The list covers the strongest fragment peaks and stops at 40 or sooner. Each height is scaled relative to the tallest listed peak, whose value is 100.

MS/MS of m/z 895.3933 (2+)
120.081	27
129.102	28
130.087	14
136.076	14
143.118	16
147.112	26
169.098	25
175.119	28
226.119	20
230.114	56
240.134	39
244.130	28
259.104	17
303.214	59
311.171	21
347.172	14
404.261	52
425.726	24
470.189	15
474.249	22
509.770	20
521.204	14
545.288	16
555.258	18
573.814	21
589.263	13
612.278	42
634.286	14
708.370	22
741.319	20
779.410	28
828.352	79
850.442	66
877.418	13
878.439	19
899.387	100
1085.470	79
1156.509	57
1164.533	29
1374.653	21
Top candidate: LDSGNFAWASEGC[Trioxidation]TRK (85%)
PTMs: trioxidation on C13; Molecular formula: C74H112N22O28S; Precursor error: -0.9 ppm; Backbone bonds with an ion: 10 of 15; Residues whose order the peaks leave open: L1-F6
Peak annotations:
  120.081 immonium F
  129.102 y1-H2O+
  130.087 y1-NH3+
  147.112 y1+
  259.104 int SGN
  303.214 y2+
  404.261 y3+
  470.189 b5-NH3+
  555.258 y4+
  612.278 y5+
  634.286 b6+
  741.319 y6+
  828.352 y7+
  899.387 y8+
  1085.470 y9+
  1156.509 y10+

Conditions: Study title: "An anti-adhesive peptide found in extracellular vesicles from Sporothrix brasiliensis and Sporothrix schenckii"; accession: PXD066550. In terms of species, the sample is from Sporothrix sp. EVs lyophilized, bead-lysed in 8 M urea, reduced (DTT), alkylated (iodoacetamide), trypsin-digested, stage-tip desalted; nanoLC C18 90-min gradient on Orbitrap Exploris 480, DDA with HCD. Proteins were digested with trypsin. Spectra were recorded on Orbitrap Exploris 480 using HCD fragmentation.